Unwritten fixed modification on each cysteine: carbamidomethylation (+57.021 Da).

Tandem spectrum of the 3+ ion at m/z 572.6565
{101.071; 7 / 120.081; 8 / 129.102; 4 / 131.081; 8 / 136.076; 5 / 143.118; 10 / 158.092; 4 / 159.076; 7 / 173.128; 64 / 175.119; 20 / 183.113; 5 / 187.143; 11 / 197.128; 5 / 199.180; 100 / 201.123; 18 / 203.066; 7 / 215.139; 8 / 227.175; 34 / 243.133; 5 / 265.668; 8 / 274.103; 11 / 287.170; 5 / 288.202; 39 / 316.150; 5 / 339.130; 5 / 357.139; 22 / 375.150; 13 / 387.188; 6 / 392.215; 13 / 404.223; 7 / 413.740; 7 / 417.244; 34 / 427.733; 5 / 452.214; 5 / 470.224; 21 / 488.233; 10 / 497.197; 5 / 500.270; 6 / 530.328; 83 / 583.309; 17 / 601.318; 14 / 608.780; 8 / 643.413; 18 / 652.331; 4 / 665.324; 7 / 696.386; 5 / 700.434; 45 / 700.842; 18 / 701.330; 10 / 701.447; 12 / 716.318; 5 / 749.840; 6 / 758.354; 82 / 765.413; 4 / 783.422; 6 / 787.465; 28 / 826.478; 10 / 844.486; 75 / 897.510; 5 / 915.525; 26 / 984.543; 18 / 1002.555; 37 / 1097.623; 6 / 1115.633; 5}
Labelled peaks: y1 175.119, y2 288.202, y3 417.244, y4 530.328, y4^2 265.668, y5 643.413, y6 700.434, y7 787.465, y8 844.486, y9 915.525, y10 1002.555, y11 1115.633, b2 227.175, b5 500.270, b6 601.318, y1-NH3 158.092, y8-H2O 826.478, y8-H2O^2 413.740, y9-H2O 897.510, y10-H2O 984.543, y11-H2O 1097.623, b6-H2O 583.309, b7-H2O 696.386, b8-H2O 783.422, a2 199.180, int. SA-CO 131.081, int. SA 159.076, int. IS-CO 173.128, int. IS-H2O 183.113, int. TL-CO 187.143, int. TL-H2O 197.128, int. IS 201.123, int. SD 203.066, int. TL 215.139, int. IE 243.133, int. SDA 274.103, int. ISD 316.150, int. SDAT 375.150, int. ISDA 387.188
Proposed peptide: LISDATLSAGSGIIELR (confident)
Mods: none
Precursor error: +0.7 ppm
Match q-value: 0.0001
From protein: Prohibitin (MARPO_0040s0040, A0A2R6X2L7)
Protein positions: 224-240
Species: Marchantia polymorpha
Measured neutral mass: 1714.948 Da
Stretches of unproven order: S3-A5

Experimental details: The origin of the sample is Marchantia polymorpha. Sample details: run type: fraction series; material: thallus with rhizoids; pooled conditions: Tak-1, Tak-2, Mpfer-1, Mpmri-1; extract: strong cation exchange fractionation; fraction: SCX fraction 6. The proteins had been digested by trypsin. Tandem mass spectra were obtained on Q Exactive Plus by means of HCD fragmentation.